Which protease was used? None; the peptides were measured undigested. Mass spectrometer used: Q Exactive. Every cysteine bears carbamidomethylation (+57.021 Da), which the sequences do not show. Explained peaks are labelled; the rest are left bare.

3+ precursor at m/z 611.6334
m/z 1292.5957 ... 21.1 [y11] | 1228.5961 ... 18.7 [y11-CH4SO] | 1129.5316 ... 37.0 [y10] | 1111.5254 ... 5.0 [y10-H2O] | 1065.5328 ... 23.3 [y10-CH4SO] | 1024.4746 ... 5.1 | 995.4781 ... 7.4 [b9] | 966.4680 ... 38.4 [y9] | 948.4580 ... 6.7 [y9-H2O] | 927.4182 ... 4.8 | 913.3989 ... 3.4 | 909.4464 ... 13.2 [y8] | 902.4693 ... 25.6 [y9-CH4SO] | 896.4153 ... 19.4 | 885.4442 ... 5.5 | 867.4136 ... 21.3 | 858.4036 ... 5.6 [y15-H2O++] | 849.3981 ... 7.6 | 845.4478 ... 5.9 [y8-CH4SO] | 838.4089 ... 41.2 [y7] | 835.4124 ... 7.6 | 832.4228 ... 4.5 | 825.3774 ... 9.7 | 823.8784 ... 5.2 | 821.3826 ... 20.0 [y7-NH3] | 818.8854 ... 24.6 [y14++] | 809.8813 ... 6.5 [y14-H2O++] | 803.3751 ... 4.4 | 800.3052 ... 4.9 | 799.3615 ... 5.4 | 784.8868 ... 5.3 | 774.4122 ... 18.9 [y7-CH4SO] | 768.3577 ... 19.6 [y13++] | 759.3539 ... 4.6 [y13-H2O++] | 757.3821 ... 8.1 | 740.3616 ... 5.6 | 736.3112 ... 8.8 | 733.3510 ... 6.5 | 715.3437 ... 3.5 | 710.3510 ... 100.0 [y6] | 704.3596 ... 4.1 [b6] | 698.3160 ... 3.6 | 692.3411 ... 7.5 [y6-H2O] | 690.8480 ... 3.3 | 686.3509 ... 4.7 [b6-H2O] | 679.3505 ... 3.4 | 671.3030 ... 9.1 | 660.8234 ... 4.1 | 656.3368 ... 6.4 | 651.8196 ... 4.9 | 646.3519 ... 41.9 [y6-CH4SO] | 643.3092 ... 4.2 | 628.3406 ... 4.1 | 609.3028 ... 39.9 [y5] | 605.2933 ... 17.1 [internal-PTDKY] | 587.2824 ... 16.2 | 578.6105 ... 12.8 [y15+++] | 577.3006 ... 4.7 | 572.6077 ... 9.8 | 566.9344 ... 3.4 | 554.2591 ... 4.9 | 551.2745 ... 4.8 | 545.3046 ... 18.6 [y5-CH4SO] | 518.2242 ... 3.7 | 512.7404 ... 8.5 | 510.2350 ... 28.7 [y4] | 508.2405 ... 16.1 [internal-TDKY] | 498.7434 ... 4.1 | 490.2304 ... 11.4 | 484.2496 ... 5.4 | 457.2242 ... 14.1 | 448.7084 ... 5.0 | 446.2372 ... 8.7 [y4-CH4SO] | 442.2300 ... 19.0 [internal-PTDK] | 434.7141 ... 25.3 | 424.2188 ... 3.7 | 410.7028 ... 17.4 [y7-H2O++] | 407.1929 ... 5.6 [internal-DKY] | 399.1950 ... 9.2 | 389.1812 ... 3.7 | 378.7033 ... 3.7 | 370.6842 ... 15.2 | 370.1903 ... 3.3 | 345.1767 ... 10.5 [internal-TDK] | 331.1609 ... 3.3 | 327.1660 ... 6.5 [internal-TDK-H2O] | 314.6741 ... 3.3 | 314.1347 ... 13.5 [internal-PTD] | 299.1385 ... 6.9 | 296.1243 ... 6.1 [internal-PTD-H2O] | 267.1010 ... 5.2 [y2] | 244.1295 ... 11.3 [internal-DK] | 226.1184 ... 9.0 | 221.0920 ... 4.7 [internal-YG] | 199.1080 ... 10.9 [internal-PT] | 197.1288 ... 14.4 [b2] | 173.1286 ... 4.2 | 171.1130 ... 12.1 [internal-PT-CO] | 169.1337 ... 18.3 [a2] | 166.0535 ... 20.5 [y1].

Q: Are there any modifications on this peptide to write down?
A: Yes, the peptide is modified: oxidation on M16.

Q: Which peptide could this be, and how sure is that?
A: VPTDKYYGAQTVRSTM(ox)
Probability correct: 99%